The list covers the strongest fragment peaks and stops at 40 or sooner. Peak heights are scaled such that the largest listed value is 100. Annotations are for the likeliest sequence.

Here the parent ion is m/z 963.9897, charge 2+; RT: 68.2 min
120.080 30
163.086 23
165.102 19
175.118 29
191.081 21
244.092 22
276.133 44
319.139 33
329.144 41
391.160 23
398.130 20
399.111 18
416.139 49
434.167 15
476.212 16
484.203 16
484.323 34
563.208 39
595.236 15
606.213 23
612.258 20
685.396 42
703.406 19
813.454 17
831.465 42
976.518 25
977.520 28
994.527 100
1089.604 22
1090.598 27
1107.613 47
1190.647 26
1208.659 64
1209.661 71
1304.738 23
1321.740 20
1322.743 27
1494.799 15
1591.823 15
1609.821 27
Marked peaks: y1+ 175.12 | y6+ 703.41 | y7+ 831.47 | y8+ 994.53 | y9+ 1107.61 | y10+ 1208.66 | y11+ 1321.74 | b1+ 191.08 | b2+ 319.14 | b3+ 434.17 | b5+ 606.21 | y4-H2O+ 484.32 | y6-H2O+ 685.40 | y7-H2O+ 813.45 | y8-H2O+ 976.52 | y9-H2O+ 1089.60 | y10-H2O+ 1190.65 | a1+ 163.09 | internal QD 244.09 | internal QDGD 416.14 | immonium F 120.08 | y8-H2O+ isotope 977.52 | y9-H2O+ isotope 1090.60 | y10+ isotope 1209.66 | y11+ isotope 1322.74
Top hit: [+43.0058]-FQDGDLTLYQSNTILR
Certainty: fairly confident
Other candidates: none found
Molecular formula: C84H131N23O29; Calculated mass: 1925.9483 Da; Error: +8.6 ppm; Bond coverage: 10 of 15; Taxon: Homo sapiens; Residues the ladder does not order: G4-D5, S11-L15

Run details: Species sampled: Homo sapiens. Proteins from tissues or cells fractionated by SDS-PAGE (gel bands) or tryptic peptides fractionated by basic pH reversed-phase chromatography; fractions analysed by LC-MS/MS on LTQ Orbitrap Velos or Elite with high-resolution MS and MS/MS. Conditions of this sample: clinical group: histologically normal; time: adult; material: CD4+ T cells; extract: basic reversed-phase peptide fractionation; method: basic reversed-phase fractionation, LTQ Orbitrap Elite; fraction: 24. Digestion was done with trypsin. MS2 fragmentation method: HCD.